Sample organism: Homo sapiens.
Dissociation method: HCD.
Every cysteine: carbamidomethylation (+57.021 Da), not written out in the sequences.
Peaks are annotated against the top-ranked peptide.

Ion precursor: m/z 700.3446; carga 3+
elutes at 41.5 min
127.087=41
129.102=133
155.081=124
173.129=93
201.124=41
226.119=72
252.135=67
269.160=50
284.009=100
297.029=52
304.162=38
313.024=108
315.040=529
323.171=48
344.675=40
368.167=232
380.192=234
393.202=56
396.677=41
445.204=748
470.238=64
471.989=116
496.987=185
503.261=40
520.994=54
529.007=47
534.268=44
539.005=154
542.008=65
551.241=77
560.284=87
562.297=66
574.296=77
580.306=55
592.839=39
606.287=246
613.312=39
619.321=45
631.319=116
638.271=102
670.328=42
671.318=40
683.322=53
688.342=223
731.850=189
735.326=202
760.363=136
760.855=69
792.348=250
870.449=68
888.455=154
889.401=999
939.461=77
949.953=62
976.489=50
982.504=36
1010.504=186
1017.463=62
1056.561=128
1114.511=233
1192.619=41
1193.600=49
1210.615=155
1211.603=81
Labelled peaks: 551.241 -> y5; 638.271 -> y6; 735.326 -> y7; 368.167 -> y7^2; 792.348 -> y8; 396.677 -> y8^2; 889.401 -> y9; 445.204 -> y9^2; 1017.463 -> y11; 1114.511 -> y12; 606.287 -> y13^2; 683.322 -> y15^2; 731.850 -> y16^2; 760.363 -> y17^2; 949.953 -> y21^2; 201.124 -> b2; 580.306 -> b6; 888.455 -> b10; 1210.615 -> b14; 562.297 -> b6-H2O; 619.321 -> b7-H2O; 870.449 -> b10-H2O; 1192.619 -> b14-H2O; 1193.600 -> b14-NH3; 173.129 -> a2; 127.087 -> int PG-CO; 155.081 -> int PG; 226.119 -> int PQ; 252.135 -> int PGP; 323.171 -> int PPGA; 380.192 -> int PGPQ; 503.261 -> int PPGPPG; 534.268 -> int PGPQGP
Candidates:
  SLPGPQGPPGPPGAPGPSGMMGR	99%
Chemical formula: C90H143N27O27S2 | Precursor error: +1.5 ppm | Matched intensity: 62% | Source protein: Complement C1q tumor necrosis factor-related protein 2 (C1QTNF2, Q9BXJ5) | Species: Homo sapiens | Measured neutral mass: 2098.012 Da | Residues whose order the peaks leave open: S1-L2, P3-Q6, P9-G10, G13-A14, G19-R23